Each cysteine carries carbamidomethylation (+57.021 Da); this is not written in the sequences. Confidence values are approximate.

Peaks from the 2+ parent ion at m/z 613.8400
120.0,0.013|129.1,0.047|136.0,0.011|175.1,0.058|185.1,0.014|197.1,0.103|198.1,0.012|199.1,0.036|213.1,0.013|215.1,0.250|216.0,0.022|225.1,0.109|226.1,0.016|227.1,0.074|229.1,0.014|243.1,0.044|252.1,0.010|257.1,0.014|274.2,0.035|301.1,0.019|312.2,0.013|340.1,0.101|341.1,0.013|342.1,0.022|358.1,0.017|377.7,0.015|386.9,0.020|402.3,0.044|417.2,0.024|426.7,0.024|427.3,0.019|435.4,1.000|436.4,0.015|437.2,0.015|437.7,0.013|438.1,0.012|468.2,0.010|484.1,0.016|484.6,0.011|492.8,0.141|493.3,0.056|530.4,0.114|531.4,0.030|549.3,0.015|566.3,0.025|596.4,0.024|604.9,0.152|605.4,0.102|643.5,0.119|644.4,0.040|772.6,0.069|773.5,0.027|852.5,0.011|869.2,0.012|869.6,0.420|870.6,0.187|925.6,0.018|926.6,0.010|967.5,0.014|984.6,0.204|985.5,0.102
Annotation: y1 175.1, a2 215.1, b2-H2O 225.1, b2 243.1, y2 274.2, b3-H2O 340.1, y3 402.3, y7(2+) 435.4, y8(2+) 492.8, y4 530.4, y4 isotope 531.4, b5-H2O 566.3, p-H2O(2+) 604.9, y5 643.5, y5 isotope 644.4, y6 772.6, y6 isotope 773.5, y7 869.6, y7 isotope 870.6, y8 984.6, y8 isotope 985.5
Possible peptides:
1. ELDPEIQKVR (confidence 50%)
2. EIDPEIQKVR (confidence 50%)
These differ only by I and L, which have the same mass.
Neutral mass: 1225.665 Da

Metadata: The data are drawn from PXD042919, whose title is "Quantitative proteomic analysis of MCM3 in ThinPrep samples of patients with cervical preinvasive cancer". The sample was sourced from Homo sapiens. Recorded for this sample: material: cervical cytology cells (ThinPrep liquid-based sample); method: Orbitrap Fusion, DDA. The protein sample was treated with trypsin for digestion. Fragment tolerance: 0.5 m/z.